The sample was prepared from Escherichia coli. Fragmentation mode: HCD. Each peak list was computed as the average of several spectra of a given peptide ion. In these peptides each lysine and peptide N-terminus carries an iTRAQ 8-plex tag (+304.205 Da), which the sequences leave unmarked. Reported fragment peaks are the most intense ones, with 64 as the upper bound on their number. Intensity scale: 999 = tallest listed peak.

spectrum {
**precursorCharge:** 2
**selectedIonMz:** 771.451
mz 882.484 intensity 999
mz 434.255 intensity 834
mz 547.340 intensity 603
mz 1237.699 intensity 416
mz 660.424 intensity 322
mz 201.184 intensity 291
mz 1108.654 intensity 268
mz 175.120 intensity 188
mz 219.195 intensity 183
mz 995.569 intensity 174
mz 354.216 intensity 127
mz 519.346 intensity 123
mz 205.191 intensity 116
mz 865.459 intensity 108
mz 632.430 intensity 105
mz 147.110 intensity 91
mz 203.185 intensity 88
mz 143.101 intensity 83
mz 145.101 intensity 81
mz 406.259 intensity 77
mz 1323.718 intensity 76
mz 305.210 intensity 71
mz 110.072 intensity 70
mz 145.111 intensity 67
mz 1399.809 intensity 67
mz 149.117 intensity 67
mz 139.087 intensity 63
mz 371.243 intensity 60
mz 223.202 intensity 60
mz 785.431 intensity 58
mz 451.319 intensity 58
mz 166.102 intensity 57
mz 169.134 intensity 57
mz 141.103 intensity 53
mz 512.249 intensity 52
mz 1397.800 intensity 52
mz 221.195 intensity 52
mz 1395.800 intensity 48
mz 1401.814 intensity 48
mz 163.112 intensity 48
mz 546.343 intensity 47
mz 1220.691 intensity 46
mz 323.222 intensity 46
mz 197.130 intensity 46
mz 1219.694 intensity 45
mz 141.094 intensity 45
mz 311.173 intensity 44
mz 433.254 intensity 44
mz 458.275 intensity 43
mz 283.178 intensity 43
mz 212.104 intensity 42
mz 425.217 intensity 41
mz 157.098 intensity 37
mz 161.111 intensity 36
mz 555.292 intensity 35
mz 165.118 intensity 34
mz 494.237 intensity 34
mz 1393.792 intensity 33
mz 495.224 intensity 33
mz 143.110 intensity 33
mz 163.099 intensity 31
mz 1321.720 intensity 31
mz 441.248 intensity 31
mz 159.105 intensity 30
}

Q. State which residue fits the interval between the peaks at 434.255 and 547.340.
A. gap=113.085; residue=leucine or isoleucine (L/I); residue mass=113.084

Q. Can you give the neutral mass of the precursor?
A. Using (m/z − 1.00728) × 2, the mass is 1540.887 Da.

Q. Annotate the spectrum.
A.
mz,ion
157.098,internal-GV
169.134,internal-PV-CO
175.120,y1
197.130,internal-PV
212.104,internal-PGG
305.210,intact tag
311.173,internal-PGGV
354.216,y3-NH3
371.243,y3
406.259,a1
425.217,internal-PGGVN
434.255,b1
441.248,y4-NH3
458.275,y4
512.249,internal-PGGVNS
519.346,a2
547.340,b2
555.292,y5-NH3
632.430,a3
660.424,b3
785.431,y8
865.459,y9-NH3
882.484,y9
995.569,y10
1108.654,y11

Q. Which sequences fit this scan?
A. {"ELIPGGVNSPVR": "high, 99%"}

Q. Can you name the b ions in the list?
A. b1, b2 and b3.

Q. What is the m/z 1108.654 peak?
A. m/z 1108.654 is labelled y11, which refers to the last 11 residues (LIPGGVNSPVR), charge 1+.